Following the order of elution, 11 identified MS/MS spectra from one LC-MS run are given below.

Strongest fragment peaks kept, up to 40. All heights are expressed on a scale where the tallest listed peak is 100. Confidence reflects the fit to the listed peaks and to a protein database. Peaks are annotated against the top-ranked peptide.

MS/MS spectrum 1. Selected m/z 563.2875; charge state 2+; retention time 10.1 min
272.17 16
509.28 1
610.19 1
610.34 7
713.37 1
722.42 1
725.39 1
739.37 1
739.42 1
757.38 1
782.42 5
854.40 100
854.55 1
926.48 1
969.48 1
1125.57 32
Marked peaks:
  854.40 b8
  1125.57 precursor
  272.17 y2
  739.42 y6
  739.37 b7
Top hit: [Acetyl]-SDAAPVRDPR
Chance of being right: 0.90

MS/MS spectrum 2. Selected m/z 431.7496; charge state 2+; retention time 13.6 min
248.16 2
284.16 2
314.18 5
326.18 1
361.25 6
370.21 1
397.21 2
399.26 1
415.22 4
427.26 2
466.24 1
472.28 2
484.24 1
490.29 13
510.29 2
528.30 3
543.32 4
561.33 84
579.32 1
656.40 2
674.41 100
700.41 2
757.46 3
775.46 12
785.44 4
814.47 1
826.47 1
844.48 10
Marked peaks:
  674.41 y6
  561.33 y5
  490.29 y4
  775.46 y7
  361.25 y3
  415.22 internal-TIAE
  543.32 y5-18
  757.46 y7-18
  656.40 y6-18
  472.28 y4-18
  248.16 y2
  427.26 internal-IAEL
  284.16 b3-18
  484.24 b5-18
Top hit: STIAELTK
Chance of being right: 0.99

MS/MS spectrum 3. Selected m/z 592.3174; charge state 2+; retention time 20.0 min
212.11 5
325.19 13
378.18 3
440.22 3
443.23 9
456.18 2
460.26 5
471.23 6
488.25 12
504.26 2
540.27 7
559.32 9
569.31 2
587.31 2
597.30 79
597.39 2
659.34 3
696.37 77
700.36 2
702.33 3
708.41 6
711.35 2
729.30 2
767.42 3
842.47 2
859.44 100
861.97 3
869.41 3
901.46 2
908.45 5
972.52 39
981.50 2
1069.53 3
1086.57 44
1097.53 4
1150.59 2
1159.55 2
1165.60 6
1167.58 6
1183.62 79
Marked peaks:
  859.44 y7
  597.30 y5
  1183.62 precursor
  696.37 y6
  1086.57 y9
  972.52 y8
  325.19 b3
  488.25 b4
  540.27 y4
  471.23 b4-17
  908.45 b8
  460.26 a4
  1069.53 y9-17
  587.31 b5
  569.31 b5-18
Top hit: PNLYVGTYTR
Chance of being right: 0.90

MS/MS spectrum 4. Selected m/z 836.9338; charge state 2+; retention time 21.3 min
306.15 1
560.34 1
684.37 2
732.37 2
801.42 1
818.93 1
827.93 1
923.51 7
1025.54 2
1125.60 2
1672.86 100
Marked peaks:
  923.51 y9
  1125.60 y11
  732.37 b7-18
  684.37 y13^2+
  560.34 y6
  801.42 y15^2+
  306.15 b3
  827.93 precursor-18^2+
Top hit: AFSLETTPHESVAGVK
Chance of being right: 0.90

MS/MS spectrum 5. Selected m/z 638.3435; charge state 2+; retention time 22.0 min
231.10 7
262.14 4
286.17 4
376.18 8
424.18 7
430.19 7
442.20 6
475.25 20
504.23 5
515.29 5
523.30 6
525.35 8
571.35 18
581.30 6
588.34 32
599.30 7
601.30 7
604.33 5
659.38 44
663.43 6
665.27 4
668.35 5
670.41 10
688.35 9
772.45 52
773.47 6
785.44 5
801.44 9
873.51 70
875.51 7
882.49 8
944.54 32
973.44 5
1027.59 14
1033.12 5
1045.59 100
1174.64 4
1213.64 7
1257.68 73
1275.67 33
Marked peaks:
  1045.59 y10
  873.51 y8
  772.45 y7
  659.38 y6
  588.34 y5
  944.54 y9
  475.25 y4
  1027.59 y10-18
  801.44 b8
  688.35 b7
  376.18 y3
  882.49 b9-18
  231.10 b2
  599.30 b6-18
  523.30 y10^2+
  504.23 b5
  1174.64 y11
Top hit: TETATLALVDNK
Chance of being right: 0.99

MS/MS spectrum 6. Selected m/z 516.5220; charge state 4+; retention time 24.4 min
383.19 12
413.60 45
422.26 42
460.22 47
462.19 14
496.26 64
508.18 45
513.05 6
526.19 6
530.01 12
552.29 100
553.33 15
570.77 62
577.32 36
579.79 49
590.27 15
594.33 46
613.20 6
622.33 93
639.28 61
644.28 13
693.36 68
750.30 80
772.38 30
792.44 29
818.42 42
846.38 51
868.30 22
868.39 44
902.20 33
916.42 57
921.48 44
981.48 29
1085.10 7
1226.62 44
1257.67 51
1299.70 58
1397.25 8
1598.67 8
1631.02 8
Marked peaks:
  622.33 b7
  693.36 b8
  570.77 y10-18^2+
  916.42 y8
  579.79 y10^2+
  772.38 y6
Top hit: IAVHSGGAIVEIGSHDELMK
Chance of being right: 0.90

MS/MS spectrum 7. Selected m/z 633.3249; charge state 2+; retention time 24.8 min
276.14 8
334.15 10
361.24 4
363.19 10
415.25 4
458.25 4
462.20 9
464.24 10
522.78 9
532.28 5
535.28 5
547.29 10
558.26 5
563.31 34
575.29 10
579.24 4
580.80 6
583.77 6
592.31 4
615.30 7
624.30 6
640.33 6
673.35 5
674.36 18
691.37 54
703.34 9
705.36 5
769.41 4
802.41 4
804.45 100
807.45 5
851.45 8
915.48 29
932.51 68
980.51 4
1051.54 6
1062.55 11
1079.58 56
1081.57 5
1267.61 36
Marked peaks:
  804.45 y7
  932.51 y8
  1079.58 y9
  691.37 y6
  563.31 y5
  915.48 y8-17
  1062.55 y9-17
  547.29 a5
  363.19 y3
  575.29 b5
  464.24 y4
  462.20 b4
  276.14 internal-FQ
  558.26 b5-17
  802.41 b7
  458.25 y8-17^2+
Top hit: DAFQLQVTSEK
Chance of being right: 0.99

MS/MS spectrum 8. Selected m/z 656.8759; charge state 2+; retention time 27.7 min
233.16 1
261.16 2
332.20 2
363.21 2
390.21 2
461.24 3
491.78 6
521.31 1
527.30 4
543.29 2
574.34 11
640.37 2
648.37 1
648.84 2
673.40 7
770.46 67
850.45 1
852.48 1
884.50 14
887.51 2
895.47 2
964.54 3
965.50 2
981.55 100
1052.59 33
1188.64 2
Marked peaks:
  981.55 y9
  770.46 y7
  1052.59 y10
  884.50 y8
  574.34 y5
  673.40 y6
  261.16 b2
  543.29 b5
  332.20 b3
  390.21 y3
  233.16 a2
Top hit: LFAPNPVLAQSR
Chance of being right: 0.99

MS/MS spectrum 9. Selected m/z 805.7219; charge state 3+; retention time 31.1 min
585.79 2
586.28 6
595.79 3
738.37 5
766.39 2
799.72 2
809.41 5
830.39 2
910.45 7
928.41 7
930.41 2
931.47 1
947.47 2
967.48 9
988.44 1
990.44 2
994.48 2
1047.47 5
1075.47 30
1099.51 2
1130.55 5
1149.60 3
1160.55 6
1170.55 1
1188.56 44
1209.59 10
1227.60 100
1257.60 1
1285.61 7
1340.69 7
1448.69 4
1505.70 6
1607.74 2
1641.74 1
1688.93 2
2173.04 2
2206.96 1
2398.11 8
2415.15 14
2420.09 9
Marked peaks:
  1227.60 y11
  1188.56 b11
  1075.47 b10
  2415.15 precursor
  1209.59 y11-18
  967.48 y9
  1340.69 y12
  910.45 y8
  928.41 b9
  1285.61 b12
  1505.70 b14
  809.41 y7
  738.37 y6
  1130.55 y10
  1448.69 b13
  830.39 b16-18^2+
  1099.51 y20-17^2+
  799.72 precursor-18^3+
  1170.55 b11-18
Top hit: SIASTHSDEFLPYGTAYLDAEK
Chance of being right: 0.90

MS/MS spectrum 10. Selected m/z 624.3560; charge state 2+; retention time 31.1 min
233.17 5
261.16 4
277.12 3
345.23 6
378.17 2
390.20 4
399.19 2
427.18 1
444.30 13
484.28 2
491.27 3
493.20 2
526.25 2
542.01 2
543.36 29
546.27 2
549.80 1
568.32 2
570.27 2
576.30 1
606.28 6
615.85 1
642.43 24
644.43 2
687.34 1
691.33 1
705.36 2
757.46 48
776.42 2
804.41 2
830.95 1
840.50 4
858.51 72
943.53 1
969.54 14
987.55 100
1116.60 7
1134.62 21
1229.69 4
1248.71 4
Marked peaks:
  987.55 y9
  858.51 y8
  757.46 y7
  543.36 y5
  642.43 y6
  1134.62 y10
  969.54 y9-18
  444.30 y4
  606.28 b5
  345.23 y3
  233.17 a2
  840.50 y8-18
  261.16 b2
  390.20 b3
  277.12 internal-FE
  378.17 internal-FET
  804.41 b7
  776.42 a7
  687.34 b6-18
  615.85 precursor-17^2+
Top hit: LFETDVVVAVR
Chance of being right: 0.99

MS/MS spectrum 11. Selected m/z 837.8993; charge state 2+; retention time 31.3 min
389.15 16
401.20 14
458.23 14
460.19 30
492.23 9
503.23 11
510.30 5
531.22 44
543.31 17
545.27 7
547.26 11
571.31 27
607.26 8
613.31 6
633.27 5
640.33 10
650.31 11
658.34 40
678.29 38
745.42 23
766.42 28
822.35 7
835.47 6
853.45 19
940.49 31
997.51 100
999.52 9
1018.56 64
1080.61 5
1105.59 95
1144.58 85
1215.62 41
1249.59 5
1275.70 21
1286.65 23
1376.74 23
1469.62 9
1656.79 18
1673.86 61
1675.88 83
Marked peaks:
  997.51 y9
  1144.58 y10
  531.22 b6
  1215.62 y11
  678.29 b7
  940.49 y8
  460.19 b5
  766.42 y6
  1286.65 y12
  853.45 y7
  389.15 b4
  503.23 a6
  822.35 b9
Top hit: ADMAAAFGSSPYM[Oxidation]IVK
Chance of being right: 0.90
Further peaks fit a co-eluting peptide: ADLTGISPSPNLYLSK, charge 2, m/z 838.45; its peaks: b4 401.20, b5 458.23, y4 510.30, b6 571.31, b7 658.34, y9 1018.56, y10 1105.59, y12 1275.70, y13 1376.74

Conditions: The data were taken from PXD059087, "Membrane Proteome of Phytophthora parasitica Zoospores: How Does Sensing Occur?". Taxonomy: Phytophthora nicotianae. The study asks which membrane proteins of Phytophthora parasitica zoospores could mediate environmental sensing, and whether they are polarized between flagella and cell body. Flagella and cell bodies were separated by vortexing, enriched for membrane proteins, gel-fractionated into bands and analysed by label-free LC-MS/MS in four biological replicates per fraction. Recorded for this sample: material: zoospore flagella membrane fraction; time: zoospore stage; medium: V8 liquid medium, then 2% water agar for 7 days, zoospores released in water; extract: membrane-enriched (Mem-PER), SDS-PAGE gel band in-gel tryptic digest. The proteins were cleaved with trypsin. Measured on timsTOF Pro.